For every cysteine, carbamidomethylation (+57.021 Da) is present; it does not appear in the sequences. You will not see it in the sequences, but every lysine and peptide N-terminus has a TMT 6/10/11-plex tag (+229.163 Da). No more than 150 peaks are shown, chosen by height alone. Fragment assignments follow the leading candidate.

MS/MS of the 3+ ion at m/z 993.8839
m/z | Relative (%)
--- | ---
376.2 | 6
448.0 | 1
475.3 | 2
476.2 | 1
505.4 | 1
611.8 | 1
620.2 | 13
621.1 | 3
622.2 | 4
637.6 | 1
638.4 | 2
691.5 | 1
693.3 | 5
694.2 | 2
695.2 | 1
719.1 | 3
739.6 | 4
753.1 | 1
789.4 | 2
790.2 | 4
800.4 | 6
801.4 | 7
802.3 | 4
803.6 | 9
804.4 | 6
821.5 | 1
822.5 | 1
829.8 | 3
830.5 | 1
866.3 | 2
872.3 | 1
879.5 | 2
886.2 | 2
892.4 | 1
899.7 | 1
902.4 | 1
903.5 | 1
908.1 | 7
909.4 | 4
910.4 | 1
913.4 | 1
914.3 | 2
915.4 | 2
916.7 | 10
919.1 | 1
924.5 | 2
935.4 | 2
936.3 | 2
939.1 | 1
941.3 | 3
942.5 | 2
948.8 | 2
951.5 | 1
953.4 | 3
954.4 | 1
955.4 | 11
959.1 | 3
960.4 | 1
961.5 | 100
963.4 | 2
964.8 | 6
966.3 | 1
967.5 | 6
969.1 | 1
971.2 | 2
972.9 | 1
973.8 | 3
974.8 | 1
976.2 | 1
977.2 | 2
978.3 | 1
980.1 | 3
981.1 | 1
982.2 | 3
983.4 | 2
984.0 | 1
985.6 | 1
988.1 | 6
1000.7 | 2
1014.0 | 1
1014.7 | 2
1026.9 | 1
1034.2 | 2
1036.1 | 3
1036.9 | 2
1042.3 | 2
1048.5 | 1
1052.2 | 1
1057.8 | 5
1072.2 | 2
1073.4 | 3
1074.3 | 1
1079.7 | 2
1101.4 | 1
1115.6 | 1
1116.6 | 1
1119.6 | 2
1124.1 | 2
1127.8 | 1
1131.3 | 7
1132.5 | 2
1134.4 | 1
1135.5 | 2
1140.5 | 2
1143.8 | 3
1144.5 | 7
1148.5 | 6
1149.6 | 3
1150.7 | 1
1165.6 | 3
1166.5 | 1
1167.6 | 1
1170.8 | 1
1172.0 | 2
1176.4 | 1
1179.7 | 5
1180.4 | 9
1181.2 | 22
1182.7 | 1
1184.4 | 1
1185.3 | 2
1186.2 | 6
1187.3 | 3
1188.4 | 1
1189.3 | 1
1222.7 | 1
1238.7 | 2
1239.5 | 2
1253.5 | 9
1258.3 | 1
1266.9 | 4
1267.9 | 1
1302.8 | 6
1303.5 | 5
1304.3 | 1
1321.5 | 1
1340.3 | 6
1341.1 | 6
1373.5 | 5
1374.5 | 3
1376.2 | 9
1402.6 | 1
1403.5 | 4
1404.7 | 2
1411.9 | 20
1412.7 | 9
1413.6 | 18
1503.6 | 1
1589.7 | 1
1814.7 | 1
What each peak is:
376.2	y1
475.3	y2
476.2	y2 13C
620.2	b4
621.1	b4 13C
693.3	y4
694.2	y4 13C
739.6	b12^2
879.5	y14^2
916.7	b15^2
953.4	b7
954.4	b7 13C
955.4	y16-H2O^2
1036.1	b18^2
1057.8	y18^2
1079.7	b19^2
1131.3	y19^2
1165.6	b9
1166.5	b9 13C
1179.7	b21^2
1253.5	b22^2
1266.9	y22^2
1302.8	b23^2
1340.3	y23^2
Best match: AFGDVFSVIGVREPQPAASEAFVK (99%)
Calculated mass: 2978.6271 Da | Explained intensity: 20% | Bonds covered: 16 of 23 | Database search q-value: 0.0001 | Residues the ladder does not order: G3-D4, V8-I9, V11-R12, E13-Q15, P16-A18

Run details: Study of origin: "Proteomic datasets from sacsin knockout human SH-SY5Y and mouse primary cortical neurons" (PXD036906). The sample is from Mus musculus. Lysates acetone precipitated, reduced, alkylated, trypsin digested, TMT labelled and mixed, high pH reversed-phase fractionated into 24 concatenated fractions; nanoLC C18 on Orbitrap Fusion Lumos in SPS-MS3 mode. Protein digestion was performed with trypsin. The experiment used CID for fragmentation. Fragments were measured at unit resolution, so match them within 0.5 m/z.